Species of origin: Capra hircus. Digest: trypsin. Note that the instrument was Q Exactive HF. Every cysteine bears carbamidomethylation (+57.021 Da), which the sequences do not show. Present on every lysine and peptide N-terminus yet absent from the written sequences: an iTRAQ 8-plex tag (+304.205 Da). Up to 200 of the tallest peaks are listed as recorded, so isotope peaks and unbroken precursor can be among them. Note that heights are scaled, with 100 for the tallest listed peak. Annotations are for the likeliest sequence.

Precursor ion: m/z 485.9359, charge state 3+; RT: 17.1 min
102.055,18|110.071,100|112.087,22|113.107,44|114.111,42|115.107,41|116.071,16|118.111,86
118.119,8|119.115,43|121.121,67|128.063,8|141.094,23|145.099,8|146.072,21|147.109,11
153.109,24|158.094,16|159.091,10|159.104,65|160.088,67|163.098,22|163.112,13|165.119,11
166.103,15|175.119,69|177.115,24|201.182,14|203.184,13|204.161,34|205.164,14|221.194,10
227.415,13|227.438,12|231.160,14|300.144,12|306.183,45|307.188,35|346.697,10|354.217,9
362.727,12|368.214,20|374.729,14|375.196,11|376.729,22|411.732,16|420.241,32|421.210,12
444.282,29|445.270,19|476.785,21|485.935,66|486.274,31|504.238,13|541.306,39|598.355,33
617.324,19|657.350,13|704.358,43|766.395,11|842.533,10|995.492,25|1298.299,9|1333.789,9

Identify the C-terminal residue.
Arginine, i.e. R.

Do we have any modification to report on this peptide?
Nope.

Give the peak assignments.
y(1) +R 175.119
y(3) +AE 375.196
y(4) +E 504.238
y(5) +L 617.324
y(6) +S 704.358
y(7)(2+) +H 421.210
y(9) +PG 995.492
b(1)(2+) +R 231.160
b(4)(2+) +PGH 376.729
b(5)(2+) +S 420.241
b(6)(2+) +L 476.785
b(7)(2+) +E 541.306
y(1)-NH3 158.094
b(3)-NH3 598.355
b(4)-NH3(2+) 368.214
b(5)-NH3(2+) 411.732
parent(3+) 485.935
imm(E) 102.055
imm(H) 110.071
imm(R-NH3) 112.087
reporter 113.107
reporter 114.111
reporter 115.107
reporter 118.111
reporter 118.119
reporter 119.115
reporter 121.121
parent(3+)+i 486.274

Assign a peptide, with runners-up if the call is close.
1. RPGHSLEAER: 0.99